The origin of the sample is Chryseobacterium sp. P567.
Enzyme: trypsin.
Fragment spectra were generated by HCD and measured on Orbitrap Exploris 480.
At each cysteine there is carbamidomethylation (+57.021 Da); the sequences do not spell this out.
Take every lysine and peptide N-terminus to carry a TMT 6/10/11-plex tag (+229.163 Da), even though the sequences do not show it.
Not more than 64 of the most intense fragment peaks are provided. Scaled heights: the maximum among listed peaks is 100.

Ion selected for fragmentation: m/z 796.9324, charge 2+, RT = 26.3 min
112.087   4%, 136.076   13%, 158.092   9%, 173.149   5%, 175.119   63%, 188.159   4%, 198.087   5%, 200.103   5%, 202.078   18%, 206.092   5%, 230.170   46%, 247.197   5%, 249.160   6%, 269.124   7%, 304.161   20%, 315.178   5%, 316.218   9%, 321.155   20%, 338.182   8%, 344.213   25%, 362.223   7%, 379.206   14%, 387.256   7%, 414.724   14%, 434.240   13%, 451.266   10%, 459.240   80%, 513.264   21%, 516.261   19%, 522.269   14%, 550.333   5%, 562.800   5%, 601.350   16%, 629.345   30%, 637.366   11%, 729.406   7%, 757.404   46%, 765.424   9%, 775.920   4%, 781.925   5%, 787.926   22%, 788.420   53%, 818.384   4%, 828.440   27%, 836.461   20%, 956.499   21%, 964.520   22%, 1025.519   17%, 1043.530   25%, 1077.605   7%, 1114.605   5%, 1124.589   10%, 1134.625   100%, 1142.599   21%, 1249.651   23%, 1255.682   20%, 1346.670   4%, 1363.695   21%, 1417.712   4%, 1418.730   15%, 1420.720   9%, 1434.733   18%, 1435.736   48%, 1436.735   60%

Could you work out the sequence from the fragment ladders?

For the precursor at m/z 796.9324 in charge state 2+, the neutral mass is 1591.850 Da.

The y-ion series, read from the C-terminus, with a start of 19.018 (water plus a proton):
y1 175.119: +156.101 = R
y2 338.182: +163.063 = Y
y3 451.266: +113.084 = L/I
y4 550.333: +99.067 = V
y5 637.366: +87.033 = S
y6 765.424: +128.058 = Q
y7 836.461: +71.037 = A
y8 964.520: +128.059 = Q
y9 1077.605: +113.085 = L/I
y10 1134.625: +57.020 = G
y11 1249.651: +115.026 = D
What is left from the last y ion to MH+: 343.21 = N with the terminal +229.16

The b ladder begins at 1.007 (a proton) and is read from the N-terminus:
b1 344.213: +343.206 = N with the terminal +229.16
b2 459.240: +115.027 = D
b3 516.261: +57.021 = G
b4 629.345: +113.084 = L/I
b5 757.404: +128.059 = Q
b6 828.440: +71.036 = A
b7 956.499: +128.059 = Q
b8 1043.530: +87.031 = S
b9 1142.599: +99.069 = V
b10 1255.682: +113.083 = L/I
From the last b ion up to MH+ less water: 319.16 = a gap (could be R + Y, in either order)

Record: peptide NDGLQAQSVLYR, matched; mass 1591.852 Da, calculated. The steps do not tell L from I, so the letters chosen there are not shown by the ladders.

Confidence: confident, 99%
Fragment ions: imm. R-NH3 = 112.087 | imm. Y = 136.076 | y1-NH3 = 158.092 | y1 = 175.119 | QA internal = 200.103 | whole tag = 230.170 | a1 = 316.218 | y2-NH3 = 321.155 | y2 = 338.182 | b1 = 344.213 | y3-NH3 = 434.240 | y3 = 451.266 | b2 = 459.240 | b3 = 516.261 | y4 = 550.333 | a4 = 601.350 | b4 = 629.345 | y5 = 637.366 | a5 = 729.406 | b5 = 757.404 | y6 = 765.424 | parent-H2O++ = 787.926 | parent-NH3++ = 788.420 | b6 = 828.440 | y7 = 836.461 | b7 = 956.499 | y8 = 964.520 | b8-H2O = 1025.519 | b8 = 1043.530 | y9 = 1077.605 | a9 = 1114.605 | b9-H2O = 1124.589 | y10 = 1134.625 | b9 = 1142.599 | y11 = 1249.651 | b10 = 1255.682